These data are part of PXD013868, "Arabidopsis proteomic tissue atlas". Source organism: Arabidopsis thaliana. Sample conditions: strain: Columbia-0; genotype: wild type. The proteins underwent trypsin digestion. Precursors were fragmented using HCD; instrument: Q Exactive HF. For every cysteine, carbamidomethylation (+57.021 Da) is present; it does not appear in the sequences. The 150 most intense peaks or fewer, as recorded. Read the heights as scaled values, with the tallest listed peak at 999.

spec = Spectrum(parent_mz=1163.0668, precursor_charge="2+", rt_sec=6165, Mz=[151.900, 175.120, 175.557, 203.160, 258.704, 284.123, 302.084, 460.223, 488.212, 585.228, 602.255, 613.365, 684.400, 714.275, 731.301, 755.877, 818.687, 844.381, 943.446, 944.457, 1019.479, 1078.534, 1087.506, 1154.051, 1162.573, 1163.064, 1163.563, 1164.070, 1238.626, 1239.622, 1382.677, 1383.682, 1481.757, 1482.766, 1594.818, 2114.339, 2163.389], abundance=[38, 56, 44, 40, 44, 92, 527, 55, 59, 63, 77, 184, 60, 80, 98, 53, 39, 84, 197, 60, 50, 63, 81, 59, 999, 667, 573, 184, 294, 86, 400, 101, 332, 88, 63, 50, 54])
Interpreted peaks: 175.120 is y1 +R, 613.365 is y5, 684.400 is y6 +A, 1238.626 is y10, 1382.677 is y12 +GS, 1481.757 is y13 +V, 1594.818 is y14 +I, 284.123 is b3 +PGE, 488.212 is b5 +GF, 602.255 is b6 +N, 731.301 is b7 +E, 844.381 is b8 +I, 943.446 is b9 +V, 1087.506 is b11 +GS, 585.228 is b6-NH3, 714.275 is b7-NH3, 1154.051 is precursor-H2O²⁺, 1163.064 is precursor²⁺, 944.457 is b9 iso1, 1163.563 is precursor²⁺ iso1, 1164.070 is precursor²⁺ iso2, 1239.622 is y10 iso1, 1383.682 is y12 iso1, 1482.766 is y13 iso1
Peptide candidates:
- PGEGFNEIVGSPYYMAPEVLR: very strong
PTMs: none; Formula: C106H157N25O32S; Theoretical neutral mass: 2324.1147 Da; Mass error: +1.9 ppm; Observed mass: 2324.119 Da